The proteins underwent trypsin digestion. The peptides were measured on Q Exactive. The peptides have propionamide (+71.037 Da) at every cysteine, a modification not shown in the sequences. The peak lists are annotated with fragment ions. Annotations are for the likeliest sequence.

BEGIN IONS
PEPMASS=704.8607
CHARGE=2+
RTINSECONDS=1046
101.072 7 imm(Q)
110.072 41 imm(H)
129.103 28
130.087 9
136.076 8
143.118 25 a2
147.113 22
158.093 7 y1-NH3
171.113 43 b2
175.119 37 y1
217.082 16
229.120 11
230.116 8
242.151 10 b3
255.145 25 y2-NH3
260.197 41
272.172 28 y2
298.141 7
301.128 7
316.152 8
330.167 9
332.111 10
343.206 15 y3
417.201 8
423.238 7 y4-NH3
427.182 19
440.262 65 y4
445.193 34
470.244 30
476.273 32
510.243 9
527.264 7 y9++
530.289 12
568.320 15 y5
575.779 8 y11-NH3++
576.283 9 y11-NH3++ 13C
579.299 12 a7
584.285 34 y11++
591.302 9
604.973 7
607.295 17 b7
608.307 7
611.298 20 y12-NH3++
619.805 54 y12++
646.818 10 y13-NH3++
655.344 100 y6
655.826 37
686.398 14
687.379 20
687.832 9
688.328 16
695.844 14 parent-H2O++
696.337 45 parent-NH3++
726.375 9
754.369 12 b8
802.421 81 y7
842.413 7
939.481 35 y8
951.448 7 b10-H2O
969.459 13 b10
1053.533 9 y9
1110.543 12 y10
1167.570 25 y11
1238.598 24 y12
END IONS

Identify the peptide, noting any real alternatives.
VAAGGNHFSQPAPR
Certainty: very strong, 99%

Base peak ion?
You are looking at y6 at m/z 655.344, which corresponds to the last 6 residues (SQPAPR), charge 1+.